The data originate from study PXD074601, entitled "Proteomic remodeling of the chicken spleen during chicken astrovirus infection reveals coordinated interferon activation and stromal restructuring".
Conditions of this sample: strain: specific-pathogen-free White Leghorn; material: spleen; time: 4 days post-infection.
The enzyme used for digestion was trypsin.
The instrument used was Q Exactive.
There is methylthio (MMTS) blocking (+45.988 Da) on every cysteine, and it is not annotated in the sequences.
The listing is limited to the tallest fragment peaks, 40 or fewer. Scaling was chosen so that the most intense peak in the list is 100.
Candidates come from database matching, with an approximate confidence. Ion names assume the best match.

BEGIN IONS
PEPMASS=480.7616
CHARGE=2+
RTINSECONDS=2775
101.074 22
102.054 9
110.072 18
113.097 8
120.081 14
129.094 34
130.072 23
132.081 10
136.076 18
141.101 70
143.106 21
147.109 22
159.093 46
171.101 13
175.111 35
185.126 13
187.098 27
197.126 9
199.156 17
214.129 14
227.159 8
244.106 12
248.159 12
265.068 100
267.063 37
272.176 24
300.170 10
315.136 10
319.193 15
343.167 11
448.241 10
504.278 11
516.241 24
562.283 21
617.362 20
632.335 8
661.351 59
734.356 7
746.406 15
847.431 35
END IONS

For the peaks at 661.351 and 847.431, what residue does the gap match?
For a gap of 186.080, the match is tryptophan (W), with residue mass 186.079.

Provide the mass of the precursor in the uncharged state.
The value is 959.509 Da, the product of (m/z − 1.00728) and 2.

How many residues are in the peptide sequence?
Length: 8 residues.

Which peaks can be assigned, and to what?
102.054 → Imm-E
159.093 → Imm-W
248.159 → y2
272.176 → a2
300.170 → b2
448.241 → y4
562.283 → y5
661.351 → y6
847.431 → y7

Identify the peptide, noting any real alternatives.
IWVNEATK
Confidence: confident, 99%
Could also be: none found

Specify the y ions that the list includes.
y2, y4, y5, y6 and y7.